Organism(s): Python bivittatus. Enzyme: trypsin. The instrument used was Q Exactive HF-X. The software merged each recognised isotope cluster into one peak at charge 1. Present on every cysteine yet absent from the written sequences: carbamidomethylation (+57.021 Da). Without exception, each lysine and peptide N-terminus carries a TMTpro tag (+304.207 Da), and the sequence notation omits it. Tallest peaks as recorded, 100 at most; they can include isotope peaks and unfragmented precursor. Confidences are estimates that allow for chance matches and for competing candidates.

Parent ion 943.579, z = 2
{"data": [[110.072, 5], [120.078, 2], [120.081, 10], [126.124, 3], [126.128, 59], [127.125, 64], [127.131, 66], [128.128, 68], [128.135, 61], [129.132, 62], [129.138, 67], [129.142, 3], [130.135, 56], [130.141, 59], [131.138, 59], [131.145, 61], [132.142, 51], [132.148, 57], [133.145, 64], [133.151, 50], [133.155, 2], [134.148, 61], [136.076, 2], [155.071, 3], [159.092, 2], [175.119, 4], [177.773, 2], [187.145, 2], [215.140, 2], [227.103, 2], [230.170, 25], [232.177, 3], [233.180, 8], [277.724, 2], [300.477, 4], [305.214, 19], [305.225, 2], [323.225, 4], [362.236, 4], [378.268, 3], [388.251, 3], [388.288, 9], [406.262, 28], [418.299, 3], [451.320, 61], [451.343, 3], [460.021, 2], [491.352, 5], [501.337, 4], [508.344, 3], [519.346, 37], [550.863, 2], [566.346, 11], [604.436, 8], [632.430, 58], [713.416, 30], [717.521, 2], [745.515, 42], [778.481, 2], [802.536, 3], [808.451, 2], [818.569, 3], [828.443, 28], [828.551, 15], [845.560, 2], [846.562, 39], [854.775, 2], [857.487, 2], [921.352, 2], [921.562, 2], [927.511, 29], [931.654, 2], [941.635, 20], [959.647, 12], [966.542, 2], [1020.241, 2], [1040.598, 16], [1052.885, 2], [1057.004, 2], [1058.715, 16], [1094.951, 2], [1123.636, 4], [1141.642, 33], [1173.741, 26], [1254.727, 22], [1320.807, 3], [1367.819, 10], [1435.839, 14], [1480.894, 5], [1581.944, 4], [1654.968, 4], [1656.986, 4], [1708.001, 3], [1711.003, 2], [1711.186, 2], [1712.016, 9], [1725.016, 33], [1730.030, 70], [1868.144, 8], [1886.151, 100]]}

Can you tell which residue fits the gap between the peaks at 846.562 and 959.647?
Peak-to-peak difference 113.085; matches leucine or isoleucine (L/I), residue mass 113.084.

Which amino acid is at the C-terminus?
Residue: lysine (K).

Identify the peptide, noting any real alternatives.
TLLLTIVDFDK
Probability correct: 0.99

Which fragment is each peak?
y1 at 451.320; y2 at 566.346; y3 at 713.416; y4 at 828.443; y5 at 927.511; y6 at 1040.598; y7 at 1141.642; y8 at 1254.727; y9 at 1367.819; y10 at 1480.894; b1 at 406.262; b2 at 519.346; b3 at 632.430; b4 at 745.515; b5 at 846.562; b6 at 959.647; b7 at 1058.715; b8 at 1173.741; b9 at 1320.807; b10 at 1435.839; y7-H2O at 1123.636; b2-H2O at 501.337; b5-H2O at 828.551; b6-H2O at 941.635; a1 at 378.268; a2 at 491.352; a3 at 604.436; a4 at 717.521; a5 at 818.569; a6 at 931.654; precursor at 1886.151; internal-LT-CO at 187.145; internal-LT at 215.140; immonium F at 120.081; intact tag at 305.214; reporter at 126.124; reporter at 126.128; reporter at 127.125; reporter at 127.131; reporter at 128.128; reporter at 128.135; reporter at 129.132; reporter at 129.138; reporter at 129.142; reporter at 130.135; reporter at 130.141; reporter at 131.138; reporter at 131.145; reporter at 132.142; reporter at 132.148; reporter at 133.145; reporter at 133.151; reporter at 133.155; reporter at 134.148

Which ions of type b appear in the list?
b1, b2, b3, b4, b5, b6, b7, b8, b9 and b10.

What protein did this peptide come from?
Synaptotagmin-17 (SYT17, A0A9F5N0Q0), residues 352 to 362.